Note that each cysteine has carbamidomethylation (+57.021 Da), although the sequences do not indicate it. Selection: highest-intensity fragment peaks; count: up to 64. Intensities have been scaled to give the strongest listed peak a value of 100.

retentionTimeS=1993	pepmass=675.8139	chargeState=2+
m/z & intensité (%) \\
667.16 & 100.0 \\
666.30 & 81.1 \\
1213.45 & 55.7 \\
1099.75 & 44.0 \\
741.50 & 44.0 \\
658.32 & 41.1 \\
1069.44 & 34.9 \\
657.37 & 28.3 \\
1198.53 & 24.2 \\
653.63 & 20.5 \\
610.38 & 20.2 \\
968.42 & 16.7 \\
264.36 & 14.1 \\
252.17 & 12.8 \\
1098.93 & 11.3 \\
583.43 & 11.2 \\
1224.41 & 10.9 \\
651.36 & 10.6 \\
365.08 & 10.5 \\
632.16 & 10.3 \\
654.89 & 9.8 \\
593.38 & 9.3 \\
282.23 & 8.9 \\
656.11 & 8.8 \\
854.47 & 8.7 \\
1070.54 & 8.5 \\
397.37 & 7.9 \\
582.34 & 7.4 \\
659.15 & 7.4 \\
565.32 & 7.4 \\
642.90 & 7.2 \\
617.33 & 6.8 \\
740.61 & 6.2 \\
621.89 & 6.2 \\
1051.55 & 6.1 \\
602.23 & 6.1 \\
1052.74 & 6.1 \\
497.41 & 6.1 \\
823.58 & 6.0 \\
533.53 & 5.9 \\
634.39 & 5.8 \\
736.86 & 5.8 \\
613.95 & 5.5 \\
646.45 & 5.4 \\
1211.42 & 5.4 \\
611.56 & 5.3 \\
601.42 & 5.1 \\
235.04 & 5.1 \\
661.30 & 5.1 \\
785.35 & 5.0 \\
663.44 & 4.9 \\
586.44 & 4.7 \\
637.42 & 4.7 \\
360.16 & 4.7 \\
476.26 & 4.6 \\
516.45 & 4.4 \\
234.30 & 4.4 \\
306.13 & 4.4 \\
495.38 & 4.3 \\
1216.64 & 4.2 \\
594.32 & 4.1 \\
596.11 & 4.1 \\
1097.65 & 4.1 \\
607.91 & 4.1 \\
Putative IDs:
1. HNMNIGTWDEK(+6.02), secure
PTMs: a heavy SILAC label on K11 | Calculated mass: 1349.6130 Da | Backbone bonds with an ion: 9 of 10 | Source protein: YTH domain-containing family protein 3 (Ythdf3, Q8BYK6) | Protein positions: 272-282 | Taxon: Mus musculus | Measured neutral mass: 1349.613 Da | Stretches of unproven order: G6-T7
Peaks accounted for:
mz,ion
234.30,b2-H2O
235.04,b2-NH3
252.17,b2
282.23,y2
365.08,b3-H2O
397.37,y3
497.41,b4
565.32,y4-H2O
582.34,a5
583.43,y4
593.38,b5-NH3
594.32,b5-NH3 isotope
610.38,b5
611.56,b5 isotope
667.16,p-H2O++
741.50,y6
854.47,y7
968.42,y8
1051.55,b9-H2O
1069.44,b9
1070.54,b9 isotope
1099.75,y9
1198.53,b10
1213.45,y10

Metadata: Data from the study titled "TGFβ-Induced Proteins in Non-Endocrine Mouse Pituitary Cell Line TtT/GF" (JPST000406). Species sampled: Mus musculus. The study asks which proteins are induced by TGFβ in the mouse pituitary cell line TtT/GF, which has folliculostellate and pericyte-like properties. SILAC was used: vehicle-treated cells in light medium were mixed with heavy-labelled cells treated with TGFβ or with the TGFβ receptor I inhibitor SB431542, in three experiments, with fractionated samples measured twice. Conditions of this sample: strain: TtT/GF; material: cultured cells; silac mix: vehicle (light) and TGFβ (heavy); fraction: fraction 7. The digesting enzyme was trypsin. Instrument for these spectra: LTQ Orbitrap. Fragment tolerance: 0.5 m/z.